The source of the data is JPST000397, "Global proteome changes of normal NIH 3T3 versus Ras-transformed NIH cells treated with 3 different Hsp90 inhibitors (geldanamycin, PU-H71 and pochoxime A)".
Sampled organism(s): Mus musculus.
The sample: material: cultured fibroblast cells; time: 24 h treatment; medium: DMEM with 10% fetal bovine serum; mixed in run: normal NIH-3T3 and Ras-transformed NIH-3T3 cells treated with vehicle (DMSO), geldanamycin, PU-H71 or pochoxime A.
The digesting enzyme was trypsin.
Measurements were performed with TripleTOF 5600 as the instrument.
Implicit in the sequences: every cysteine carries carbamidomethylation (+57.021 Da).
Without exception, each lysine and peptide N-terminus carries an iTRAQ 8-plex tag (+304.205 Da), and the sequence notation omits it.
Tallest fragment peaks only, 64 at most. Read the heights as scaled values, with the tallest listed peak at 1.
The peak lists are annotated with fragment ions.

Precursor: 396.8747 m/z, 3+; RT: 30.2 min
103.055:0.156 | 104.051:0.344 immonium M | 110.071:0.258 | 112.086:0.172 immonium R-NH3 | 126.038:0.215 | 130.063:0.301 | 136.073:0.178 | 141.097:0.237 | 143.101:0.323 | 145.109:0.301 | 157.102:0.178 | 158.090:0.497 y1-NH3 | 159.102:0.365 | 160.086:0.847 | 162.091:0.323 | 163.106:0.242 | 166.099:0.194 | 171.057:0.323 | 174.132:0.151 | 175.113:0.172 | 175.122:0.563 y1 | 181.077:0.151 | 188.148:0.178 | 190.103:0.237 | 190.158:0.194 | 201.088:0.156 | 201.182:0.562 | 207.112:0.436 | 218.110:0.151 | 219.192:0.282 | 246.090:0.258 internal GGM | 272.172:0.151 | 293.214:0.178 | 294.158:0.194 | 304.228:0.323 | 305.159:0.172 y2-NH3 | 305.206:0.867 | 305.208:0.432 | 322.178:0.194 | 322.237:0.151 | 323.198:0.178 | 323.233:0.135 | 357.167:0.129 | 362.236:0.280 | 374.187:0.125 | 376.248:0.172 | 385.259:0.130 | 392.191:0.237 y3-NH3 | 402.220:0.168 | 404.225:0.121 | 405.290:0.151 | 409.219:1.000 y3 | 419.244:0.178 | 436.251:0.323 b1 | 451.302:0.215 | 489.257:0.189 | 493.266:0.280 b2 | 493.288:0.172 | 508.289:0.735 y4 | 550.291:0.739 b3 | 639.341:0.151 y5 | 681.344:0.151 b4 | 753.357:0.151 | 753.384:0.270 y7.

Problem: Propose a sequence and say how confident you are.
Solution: MGGMVSFR
Certainty: 0.99

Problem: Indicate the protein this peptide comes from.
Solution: Acetyl-CoA carboxylase 1 (Acaca, Q5SWU9), residues 1232 to 1239.